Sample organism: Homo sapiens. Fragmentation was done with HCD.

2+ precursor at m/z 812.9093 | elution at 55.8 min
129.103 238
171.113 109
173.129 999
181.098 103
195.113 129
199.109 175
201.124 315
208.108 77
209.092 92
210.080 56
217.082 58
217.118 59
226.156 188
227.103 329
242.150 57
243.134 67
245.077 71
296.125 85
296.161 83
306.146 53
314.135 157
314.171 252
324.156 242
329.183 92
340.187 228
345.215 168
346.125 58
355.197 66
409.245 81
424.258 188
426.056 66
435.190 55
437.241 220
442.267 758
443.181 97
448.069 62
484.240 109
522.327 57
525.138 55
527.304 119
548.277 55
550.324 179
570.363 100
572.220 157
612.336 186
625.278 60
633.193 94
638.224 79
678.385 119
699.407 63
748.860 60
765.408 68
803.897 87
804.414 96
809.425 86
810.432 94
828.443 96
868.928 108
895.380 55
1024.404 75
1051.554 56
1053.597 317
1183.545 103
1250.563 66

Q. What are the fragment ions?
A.
mz,ion
345.215,y3
442.267,y4
570.363,y5
699.407,y6
828.443,y7
1053.597,y9
527.304,y9^2
199.109,b2
314.135,b3
443.181,b4
572.220,b5
1183.545,b10
129.103,y1-H2O
424.258,y4-H2O
810.432,y7-H2O
181.098,b2-H2O
296.125,b3-H2O
171.113,a2
803.897,precursor-H2O^2
296.161,PPT internal
346.125,TDE internal
355.197,EPK internal
484.240,EEPK internal
612.336,PKEEK internal

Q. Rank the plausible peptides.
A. PTDEEPKEEKPPTK (very high, 99%)

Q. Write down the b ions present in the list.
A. b2, b3, b4, b5 and b10.

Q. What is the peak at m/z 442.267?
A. m/z 442.267 represents y4, namely the last 4 residues (PPTK), charge 1+.